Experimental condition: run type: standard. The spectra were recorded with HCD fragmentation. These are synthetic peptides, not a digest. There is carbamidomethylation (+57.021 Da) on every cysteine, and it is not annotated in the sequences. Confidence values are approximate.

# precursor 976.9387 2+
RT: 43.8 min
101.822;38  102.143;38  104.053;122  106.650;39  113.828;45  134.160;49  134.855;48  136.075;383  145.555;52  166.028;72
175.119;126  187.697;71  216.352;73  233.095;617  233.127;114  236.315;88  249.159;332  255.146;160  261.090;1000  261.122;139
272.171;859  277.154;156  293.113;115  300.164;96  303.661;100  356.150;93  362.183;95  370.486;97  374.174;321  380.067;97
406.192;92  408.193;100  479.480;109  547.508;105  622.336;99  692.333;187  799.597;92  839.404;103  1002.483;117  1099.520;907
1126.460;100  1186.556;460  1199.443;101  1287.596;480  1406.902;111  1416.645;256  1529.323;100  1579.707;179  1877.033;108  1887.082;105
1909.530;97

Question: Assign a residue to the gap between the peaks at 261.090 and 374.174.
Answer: The spacing of 113.084 matches leucine or isoleucine (L/I), whose residue mass is 113.084.

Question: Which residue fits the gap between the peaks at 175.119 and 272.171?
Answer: Subtraction gives 97.052, which matches the residue mass of proline (P) (97.053).

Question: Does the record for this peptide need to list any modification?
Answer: No reportable modification.

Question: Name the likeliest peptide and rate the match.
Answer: MELYETSPYFYQEPR
Conf.: secure, 99%

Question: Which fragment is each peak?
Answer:
- b2, 261.090
- y8, 1099.520
- y2, 272.171
- a2, 233.095
- y10, 1287.596
- y9, 1186.556
- imm Y, 136.075
- internal LY-CO, 249.159
- b3, 374.174
- y11, 1416.645
- y5, 692.333
- y12, 1579.707
- y2-NH3, 255.146
- internal LY, 277.154
- internal PY, 261.122
- y1, 175.119
- imm M, 104.053
- internal YE, 293.113
- internal PY-CO, 233.127
- y6, 839.404
- internal PYF, 408.193

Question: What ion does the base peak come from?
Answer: For m/z 261.090, the assignment is b2: the first 2 residues (ME), charge 1+.

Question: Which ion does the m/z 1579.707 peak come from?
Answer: m/z 1579.707, ion y12, the last 12 residues (YETSPYFYQEPR), charge 1+.

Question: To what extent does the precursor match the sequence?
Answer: theoretical_mz=976.9404; error=-1.7 ppm.

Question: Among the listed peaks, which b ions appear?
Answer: b2 and b3.